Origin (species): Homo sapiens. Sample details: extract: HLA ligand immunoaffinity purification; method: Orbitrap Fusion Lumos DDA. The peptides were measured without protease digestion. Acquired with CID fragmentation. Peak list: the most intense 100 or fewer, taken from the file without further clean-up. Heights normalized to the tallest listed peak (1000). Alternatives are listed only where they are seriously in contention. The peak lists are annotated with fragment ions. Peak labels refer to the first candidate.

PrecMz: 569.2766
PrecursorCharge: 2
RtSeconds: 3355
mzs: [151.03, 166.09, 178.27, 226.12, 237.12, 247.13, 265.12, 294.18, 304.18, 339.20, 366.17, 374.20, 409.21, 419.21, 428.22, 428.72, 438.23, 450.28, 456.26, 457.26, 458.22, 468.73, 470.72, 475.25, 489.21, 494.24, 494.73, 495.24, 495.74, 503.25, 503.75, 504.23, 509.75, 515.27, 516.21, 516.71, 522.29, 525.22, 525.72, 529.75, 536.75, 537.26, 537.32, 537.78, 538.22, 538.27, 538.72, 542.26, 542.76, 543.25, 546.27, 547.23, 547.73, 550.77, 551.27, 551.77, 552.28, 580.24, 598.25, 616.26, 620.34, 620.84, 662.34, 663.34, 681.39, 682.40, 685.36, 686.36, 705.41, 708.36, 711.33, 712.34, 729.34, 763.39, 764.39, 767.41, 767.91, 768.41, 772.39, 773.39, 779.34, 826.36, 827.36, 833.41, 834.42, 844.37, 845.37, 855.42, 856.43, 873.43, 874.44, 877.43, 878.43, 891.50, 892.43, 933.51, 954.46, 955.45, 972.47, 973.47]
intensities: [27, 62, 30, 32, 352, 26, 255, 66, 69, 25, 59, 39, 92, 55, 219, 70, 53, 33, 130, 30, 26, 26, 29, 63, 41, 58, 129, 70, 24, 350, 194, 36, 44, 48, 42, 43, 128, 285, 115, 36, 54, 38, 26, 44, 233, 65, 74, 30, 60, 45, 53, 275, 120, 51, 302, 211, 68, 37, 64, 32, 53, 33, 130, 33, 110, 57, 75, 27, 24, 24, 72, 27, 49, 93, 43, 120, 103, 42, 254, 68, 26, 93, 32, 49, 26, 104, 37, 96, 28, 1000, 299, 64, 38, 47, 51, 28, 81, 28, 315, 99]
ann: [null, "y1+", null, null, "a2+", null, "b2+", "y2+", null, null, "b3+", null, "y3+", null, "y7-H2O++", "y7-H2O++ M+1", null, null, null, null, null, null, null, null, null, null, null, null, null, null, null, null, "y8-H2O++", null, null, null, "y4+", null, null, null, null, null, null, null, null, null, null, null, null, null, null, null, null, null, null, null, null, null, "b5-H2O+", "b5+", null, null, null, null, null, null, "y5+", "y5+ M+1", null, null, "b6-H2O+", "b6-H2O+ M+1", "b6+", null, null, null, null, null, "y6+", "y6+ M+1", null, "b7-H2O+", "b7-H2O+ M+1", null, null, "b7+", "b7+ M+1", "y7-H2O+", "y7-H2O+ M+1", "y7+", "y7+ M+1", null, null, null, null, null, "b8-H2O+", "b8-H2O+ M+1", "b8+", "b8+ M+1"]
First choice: TYTSYLDKF (prob. 0.99)
Formula: C54H76N10O17
Theoretical neutral mass: 1136.5390 Da
Bonds covered: 7 of 8
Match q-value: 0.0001
Source protein: Mitogen-activated protein kinase 6 (MAPK6, Q16659)
Residues: 624-632
Neutral mass: 1136.539 Da